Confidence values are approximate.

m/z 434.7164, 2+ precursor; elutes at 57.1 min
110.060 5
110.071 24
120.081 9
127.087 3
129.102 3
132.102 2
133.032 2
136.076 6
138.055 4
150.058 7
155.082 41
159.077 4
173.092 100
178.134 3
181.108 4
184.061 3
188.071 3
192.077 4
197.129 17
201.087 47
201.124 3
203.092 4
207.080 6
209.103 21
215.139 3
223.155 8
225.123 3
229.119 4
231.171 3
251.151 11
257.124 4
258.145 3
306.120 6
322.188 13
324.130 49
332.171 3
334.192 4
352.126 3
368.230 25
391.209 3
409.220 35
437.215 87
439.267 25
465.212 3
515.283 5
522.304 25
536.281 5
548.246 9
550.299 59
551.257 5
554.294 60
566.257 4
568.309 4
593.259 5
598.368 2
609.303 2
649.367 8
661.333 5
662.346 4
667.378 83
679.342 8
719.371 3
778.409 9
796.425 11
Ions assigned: 120.081 [imm(F)], 150.058 [y1], 207.080 [y2], 258.145 [b2], 515.283 [b5], 662.346 [b6], 719.371 [b7]
Top hit: KETVGFGM
Reliability: 0.90
Other possibilities: nothing close
Mods: none
Elemental formula: C38H61N9O12S
Precursor error: +2.5 ppm
Cleavages seen: 4 of 7
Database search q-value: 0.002
Organism: Homo sapiens
Order taken from the database: K1-E2, T3-G5

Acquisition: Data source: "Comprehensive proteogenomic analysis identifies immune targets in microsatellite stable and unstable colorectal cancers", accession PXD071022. Species: Homo sapiens. Protease: none. Data were collected on Orbitrap Ascend.